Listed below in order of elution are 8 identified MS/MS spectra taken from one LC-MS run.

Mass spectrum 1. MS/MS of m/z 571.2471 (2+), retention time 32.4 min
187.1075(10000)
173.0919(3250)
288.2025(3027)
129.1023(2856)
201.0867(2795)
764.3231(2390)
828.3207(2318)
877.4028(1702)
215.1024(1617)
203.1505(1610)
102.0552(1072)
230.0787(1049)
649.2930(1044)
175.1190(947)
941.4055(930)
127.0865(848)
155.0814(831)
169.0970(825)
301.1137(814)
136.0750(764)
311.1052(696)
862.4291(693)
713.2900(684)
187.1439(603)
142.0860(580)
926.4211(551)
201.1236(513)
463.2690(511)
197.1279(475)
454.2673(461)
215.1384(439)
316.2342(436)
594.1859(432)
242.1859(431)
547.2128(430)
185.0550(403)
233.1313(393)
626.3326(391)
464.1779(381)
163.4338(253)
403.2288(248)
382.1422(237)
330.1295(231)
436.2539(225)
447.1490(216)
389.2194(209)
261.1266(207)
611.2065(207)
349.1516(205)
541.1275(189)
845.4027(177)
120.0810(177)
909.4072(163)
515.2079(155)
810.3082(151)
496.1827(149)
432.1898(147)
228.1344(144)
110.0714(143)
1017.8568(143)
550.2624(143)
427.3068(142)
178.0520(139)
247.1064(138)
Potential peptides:
1. AEIDM[+31.9898]M[+15.9949]DIR	90%
Modifications: dioxidation on M5 and oxidation on M6
Fragment ions:
- y1, 175.1190
- y2, 288.2025
- y3, 403.2288
- y4, 550.2624
- y5, 713.2900
- y6, 828.3207
- y7, 941.4055
- b2, 201.0867
- y5-CH4SO, 649.2930
- y6-CH4SO, 764.3231
- y6-H2O, 810.3082
- y7-CH4SO, 877.4028
- a2, 173.0919
- int(DM[+31.9898]M[+15.9949]D), 541.1275
- E immonium, 102.0552

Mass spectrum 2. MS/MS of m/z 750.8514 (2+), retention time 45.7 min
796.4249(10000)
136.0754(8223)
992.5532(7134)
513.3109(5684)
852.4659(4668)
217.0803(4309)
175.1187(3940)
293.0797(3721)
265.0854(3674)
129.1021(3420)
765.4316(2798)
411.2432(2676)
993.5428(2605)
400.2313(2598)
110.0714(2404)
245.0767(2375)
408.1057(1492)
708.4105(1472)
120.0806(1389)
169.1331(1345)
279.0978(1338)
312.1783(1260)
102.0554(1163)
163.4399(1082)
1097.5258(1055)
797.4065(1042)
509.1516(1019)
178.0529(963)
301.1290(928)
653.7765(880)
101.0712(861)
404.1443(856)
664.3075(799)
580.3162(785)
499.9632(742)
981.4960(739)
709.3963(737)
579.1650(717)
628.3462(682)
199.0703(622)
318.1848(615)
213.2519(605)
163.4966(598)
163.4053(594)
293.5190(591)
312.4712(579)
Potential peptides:
1. M[+31.9898]EDTPVPADLPQR	85%
Modifications: dioxidation on M1
Fragment ions:
- y1, 175.1187
- y3, 400.2313
- y4, 513.3109
- y5, 628.3462
- y7, 796.4249
- y9, 992.5532
- b2, 293.0797
- b3, 408.1057
- b4, 509.1516
- a2, 265.0854
- int(DT-H2O), 199.0703
- int(DT), 217.0803
- int(ED), 245.0767
- Q immonium, 101.0712
- E immonium, 102.0554

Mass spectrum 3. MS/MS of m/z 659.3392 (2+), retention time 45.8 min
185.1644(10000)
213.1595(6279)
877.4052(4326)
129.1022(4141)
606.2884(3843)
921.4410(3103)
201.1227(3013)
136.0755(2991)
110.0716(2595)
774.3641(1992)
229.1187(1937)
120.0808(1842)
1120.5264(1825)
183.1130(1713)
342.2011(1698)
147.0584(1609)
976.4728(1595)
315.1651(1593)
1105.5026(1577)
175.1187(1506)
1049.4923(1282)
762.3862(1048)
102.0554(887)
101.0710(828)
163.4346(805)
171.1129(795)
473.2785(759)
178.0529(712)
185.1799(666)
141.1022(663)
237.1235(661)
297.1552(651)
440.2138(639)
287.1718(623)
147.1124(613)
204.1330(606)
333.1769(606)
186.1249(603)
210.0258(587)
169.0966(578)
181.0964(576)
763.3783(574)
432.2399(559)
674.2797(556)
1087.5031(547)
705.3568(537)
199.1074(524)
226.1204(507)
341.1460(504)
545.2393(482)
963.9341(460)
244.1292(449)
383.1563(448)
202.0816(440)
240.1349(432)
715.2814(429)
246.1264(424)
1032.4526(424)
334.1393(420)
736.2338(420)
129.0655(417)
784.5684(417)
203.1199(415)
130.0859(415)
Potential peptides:
1. IVEVN[+0.9840]GVC[+71.0371]VEGK	90%
Fragment ions:
- y1, 147.1124
- y2, 204.1330
- y3, 333.1769
- y4, 432.2399
- y5, 606.2884
- y6, 705.3568
- y7, 762.3862
- y8, 877.4052
- y9, 976.4728
- y10, 1105.5026
- b2, 213.1595
- b3, 342.2011
- y1-H2O, 129.1022
- y1-NH3, 130.0859
- y2-H2O, 186.1249
- y3-H2O, 315.1651
- y10-H2O, 1087.5031
- a2, 185.1644
- int(VE-CO), 201.1227
- int(VE), 229.1187
- E immonium, 102.0554

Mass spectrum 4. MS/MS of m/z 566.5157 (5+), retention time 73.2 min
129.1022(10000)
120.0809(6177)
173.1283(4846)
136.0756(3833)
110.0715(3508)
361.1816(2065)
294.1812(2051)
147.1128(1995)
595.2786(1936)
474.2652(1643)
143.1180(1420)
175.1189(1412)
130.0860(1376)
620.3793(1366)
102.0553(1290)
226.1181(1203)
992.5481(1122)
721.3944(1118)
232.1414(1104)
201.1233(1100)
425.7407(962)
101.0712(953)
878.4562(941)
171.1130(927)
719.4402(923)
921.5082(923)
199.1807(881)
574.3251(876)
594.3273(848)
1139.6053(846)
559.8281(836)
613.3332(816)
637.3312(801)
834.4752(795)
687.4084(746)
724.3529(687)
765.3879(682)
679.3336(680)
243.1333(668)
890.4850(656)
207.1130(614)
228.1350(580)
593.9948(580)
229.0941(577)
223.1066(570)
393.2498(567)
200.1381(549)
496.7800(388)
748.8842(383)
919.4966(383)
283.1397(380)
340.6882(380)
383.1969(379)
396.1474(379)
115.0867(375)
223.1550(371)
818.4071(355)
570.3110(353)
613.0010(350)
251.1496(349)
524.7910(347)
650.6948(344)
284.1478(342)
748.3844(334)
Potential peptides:
1. AKEEHLGILGPQLHADVGDKVNIVFK picked at isotope +1	98%
Modifications: none
Fragment ions:
- y1, 147.1128
- y2, 294.1812
- y3, 393.2498
- y5, 620.3793
- y6, 719.4402
- y10++, 559.8281
- y13++, 721.3944
- y16++, 890.4850
- y16+++, 593.9948
- y17+++, 613.0010
- y18+++, 650.6948
- y25+++, 919.4966
- b2, 200.1381
- b5, 595.2786
- b7, 765.3879
- b7++, 383.1969
- b8, 878.4562
- b10++, 524.7910
- y1-H2O, 129.1022
- y1-NH3, 130.0860
- int(GPQ), 283.1397
- int(EEH), 396.1474
- Q immonium, 101.0712
- E immonium, 102.0553
- H immonium, 110.0715
- F immonium, 120.0809
- y16+++ isotope, 594.3273
- y17+++ isotope, 613.3332

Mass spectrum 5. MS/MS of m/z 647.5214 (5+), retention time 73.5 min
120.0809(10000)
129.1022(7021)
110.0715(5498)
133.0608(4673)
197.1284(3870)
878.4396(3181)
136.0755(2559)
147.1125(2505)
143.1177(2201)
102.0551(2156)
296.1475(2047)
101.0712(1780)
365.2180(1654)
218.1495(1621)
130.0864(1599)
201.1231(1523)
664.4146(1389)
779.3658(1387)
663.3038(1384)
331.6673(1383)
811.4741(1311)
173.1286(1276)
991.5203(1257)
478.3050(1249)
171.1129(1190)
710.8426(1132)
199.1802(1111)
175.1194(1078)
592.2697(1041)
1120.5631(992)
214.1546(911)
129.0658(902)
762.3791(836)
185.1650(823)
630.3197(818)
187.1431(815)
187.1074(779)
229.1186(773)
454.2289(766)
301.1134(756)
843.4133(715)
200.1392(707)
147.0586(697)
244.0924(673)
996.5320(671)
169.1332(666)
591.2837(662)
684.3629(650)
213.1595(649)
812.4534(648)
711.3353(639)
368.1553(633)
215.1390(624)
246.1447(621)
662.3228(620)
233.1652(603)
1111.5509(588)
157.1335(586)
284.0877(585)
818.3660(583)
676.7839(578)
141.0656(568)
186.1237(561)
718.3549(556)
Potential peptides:
1. QLTEHAVEGDC[+71.0371]DFHVLKQDGQFSVLFAK picked at isotope +1	90%
Fragment ions:
- y1, 147.1125
- y2, 218.1495
- y3, 365.2180
- y4, 478.3050
- y6, 664.4146
- y7, 811.4741
- y9, 996.5320
- y12++, 684.3629
- y18+++, 718.3549
- y1-H2O, 129.1022
- y1-NH3, 130.0864
- y2-H2O, 200.1392
- y2-NH3, 201.1231
- b4-H2O, 454.2289
- b5-H2O, 591.2837
- b5-NH3, 592.2697
- b5-H2O++, 296.1475
- b6-H2O, 662.3228
- b6-NH3, 663.3038
- b6-H2O++, 331.6673
- b7-NH3, 762.3791
- b12-NH3++, 676.7839
- a1, 101.0712
- a2, 214.1546
- int(AV-CO), 143.1177
- int(AV), 171.1129
- int(VL-CO), 185.1650
- int(SV), 187.1074
- int(LT-CO), 187.1431
- int(LT-H2O), 197.1284
- int(VL), 213.1595
- int(LT), 215.1390
- int(VE), 229.1186
- int(QD), 244.0924
- int(QDG), 301.1134
- int(TEH), 368.1553
- E immonium, 102.0551
- H immonium, 110.0715
- F immonium, 120.0809

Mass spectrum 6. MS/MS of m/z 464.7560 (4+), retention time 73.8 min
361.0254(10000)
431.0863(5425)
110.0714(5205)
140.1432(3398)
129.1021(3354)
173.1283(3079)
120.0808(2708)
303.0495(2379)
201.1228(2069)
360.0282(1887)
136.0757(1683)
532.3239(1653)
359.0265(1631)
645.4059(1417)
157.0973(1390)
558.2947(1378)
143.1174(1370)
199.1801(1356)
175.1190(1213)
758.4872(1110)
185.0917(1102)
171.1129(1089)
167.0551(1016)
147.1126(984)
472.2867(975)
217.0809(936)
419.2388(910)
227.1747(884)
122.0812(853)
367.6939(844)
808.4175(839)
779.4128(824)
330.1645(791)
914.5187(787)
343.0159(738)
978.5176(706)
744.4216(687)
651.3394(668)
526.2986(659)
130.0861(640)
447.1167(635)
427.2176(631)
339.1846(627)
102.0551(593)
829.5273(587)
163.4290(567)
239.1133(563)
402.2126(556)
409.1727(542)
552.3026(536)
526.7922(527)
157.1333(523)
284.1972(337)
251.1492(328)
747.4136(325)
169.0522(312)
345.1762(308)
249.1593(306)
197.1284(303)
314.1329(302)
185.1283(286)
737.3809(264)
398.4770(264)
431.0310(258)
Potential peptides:
1. ISPSELLHGIASLKM[+15.9949]DK picked at isotope +1	95%
Modifications: oxidation on M15
Fragment ions:
- y1, 147.1126
- y3, 409.1727
- y6, 737.3809
- y7, 808.4175
- y9, 978.5176
- y10++, 558.2947
- y14++, 779.4128
- y15+++, 552.3026
- b2, 201.1228
- y1-H2O, 129.1021
- y1-NH3, 130.0861
- y3-CH4SO, 345.1762
- y7-CH4SO, 744.4216
- y9-CH4SO, 914.5187
- y10-CH4SO++, 526.2986
- y14-CH4SO++, 747.4136
- a2, 173.1283
- int(PSE), 314.1329
- int(SEL), 330.1645
- int(PSEL), 427.2176
- E immonium, 102.0551
- H immonium, 110.0714

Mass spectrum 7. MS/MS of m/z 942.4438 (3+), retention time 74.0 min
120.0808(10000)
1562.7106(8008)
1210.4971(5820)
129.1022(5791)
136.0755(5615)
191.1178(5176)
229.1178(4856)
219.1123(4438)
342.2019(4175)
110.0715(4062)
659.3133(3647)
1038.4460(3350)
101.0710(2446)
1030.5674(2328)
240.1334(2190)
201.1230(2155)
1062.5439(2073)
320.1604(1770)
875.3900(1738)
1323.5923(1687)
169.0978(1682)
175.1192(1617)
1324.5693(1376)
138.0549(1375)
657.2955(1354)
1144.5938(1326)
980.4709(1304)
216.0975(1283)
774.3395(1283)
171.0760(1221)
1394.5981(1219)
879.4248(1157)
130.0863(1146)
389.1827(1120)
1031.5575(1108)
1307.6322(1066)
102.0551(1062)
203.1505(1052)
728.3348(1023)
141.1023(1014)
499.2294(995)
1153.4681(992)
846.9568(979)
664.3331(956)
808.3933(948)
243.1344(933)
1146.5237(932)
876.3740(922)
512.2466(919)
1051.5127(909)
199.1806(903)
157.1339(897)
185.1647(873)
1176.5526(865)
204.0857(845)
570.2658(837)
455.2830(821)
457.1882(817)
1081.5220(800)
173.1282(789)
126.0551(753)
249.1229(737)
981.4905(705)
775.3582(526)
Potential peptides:
1. AFTSQASATM[+15.9949]HLPAAIGDYTDFYSSR picked at isotope +1	90%
Modifications: oxidation on M10
Fragment ions:
- y1, 175.1192
- y4, 512.2466
- y5, 659.3133
- y6, 774.3395
- y7, 875.3900
- y8, 1038.4460
- y9, 1153.4681
- y10, 1210.4971
- y11, 1323.5923
- y12, 1394.5981
- y14, 1562.7106
- b2, 219.1123
- b3, 320.1604
- b4-H2O, 389.1827
- a2, 191.1178
- int(PA-CO), 141.1023
- int(PA), 169.0978
- int(SQ), 216.0975
- int(PAA), 240.1334
- int(FT), 249.1229
- int(ATM[+15.9949]H), 457.1882
- int(TM[+15.9949]HL), 499.2294
- Q immonium, 101.0710
- H immonium, 110.0715
- F immonium, 120.0808
- Y immonium, 136.0755

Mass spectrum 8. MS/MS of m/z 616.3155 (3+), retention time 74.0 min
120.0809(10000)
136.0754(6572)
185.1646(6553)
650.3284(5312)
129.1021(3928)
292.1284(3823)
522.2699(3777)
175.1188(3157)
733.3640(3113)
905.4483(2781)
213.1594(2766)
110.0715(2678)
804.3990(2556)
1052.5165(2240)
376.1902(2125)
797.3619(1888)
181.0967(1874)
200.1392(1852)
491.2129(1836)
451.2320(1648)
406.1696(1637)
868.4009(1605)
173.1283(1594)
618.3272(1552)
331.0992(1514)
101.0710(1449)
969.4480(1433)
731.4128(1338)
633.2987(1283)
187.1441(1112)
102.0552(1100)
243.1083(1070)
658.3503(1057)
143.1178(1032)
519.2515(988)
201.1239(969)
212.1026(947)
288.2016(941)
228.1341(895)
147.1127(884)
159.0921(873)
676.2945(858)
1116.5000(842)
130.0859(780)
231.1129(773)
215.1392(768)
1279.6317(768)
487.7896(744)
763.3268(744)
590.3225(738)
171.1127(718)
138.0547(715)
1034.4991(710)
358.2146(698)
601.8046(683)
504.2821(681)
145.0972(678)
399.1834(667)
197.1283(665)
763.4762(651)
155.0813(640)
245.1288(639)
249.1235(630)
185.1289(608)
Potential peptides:
1. LVYQNIFTAM[+15.9949]QAM[+31.9898]IR	90%
Modifications: oxidation on M10 and dioxidation on M13
Fragment ions:
- y1, 175.1188
- y2, 288.2016
- y3, 451.2320
- y4, 522.2699
- y5, 650.3284
- y6, 797.3619
- y6++, 399.1834
- y7, 868.4009
- y8, 969.4480
- b2, 213.1594
- b4, 504.2821
- b5, 618.3272
- b6, 731.4128
- y5-NH3, 633.2987
- y6-CH4SO, 733.3640
- y7-CH4SO, 804.3990
- y8-CH4SO, 905.4483
- y9-CH4SO, 1052.5165
- b3-H2O, 358.2146
- a2, 185.1646
- int(NI-CO), 200.1392
- int(NI), 228.1341
- int(FT-H2O), 231.1129
- int(QN), 243.1083
- int(FT), 249.1235
- int(YQ), 292.1284
- int(YQN), 406.1696
- int(YQNI), 519.2515
- Q immonium, 101.0710
- F immonium, 120.0809
- Y immonium, 136.0754

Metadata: Origin (species): Sus scrofa domesticus. Enzymatic digestion was performed using trypsin. For these measurements the instrument was Q Exactive.